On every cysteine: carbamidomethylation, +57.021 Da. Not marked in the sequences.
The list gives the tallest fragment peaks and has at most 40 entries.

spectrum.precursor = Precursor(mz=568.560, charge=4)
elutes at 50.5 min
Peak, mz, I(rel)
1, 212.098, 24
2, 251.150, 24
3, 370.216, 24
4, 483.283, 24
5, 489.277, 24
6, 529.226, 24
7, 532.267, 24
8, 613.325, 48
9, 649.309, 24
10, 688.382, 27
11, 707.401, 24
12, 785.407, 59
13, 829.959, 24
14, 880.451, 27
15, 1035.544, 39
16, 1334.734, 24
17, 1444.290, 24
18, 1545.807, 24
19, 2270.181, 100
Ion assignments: y4 (532.267), b6 (613.325), y7 (785.407), y14++ (829.959), y9 (1035.544), y11 (1334.734), y13 (1545.807)
Match: GKENALLPNWLHLPVGYHGR, probability 90%
Modified residues: none
Calculated mass: 2270.2073 Da
Organism: Mus musculus
Observed mass: 2270.211 Da

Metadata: Organism of origin: Mus musculus. Liver and kidney membrane fractions (crude and plasma membrane), digested and analysed on a TripleTOF 5600 in information-dependent acquisition mode. Sample details: material: liver. Peptides were produced with trypsin as the protease. Data acquired on TripleTOF 5600.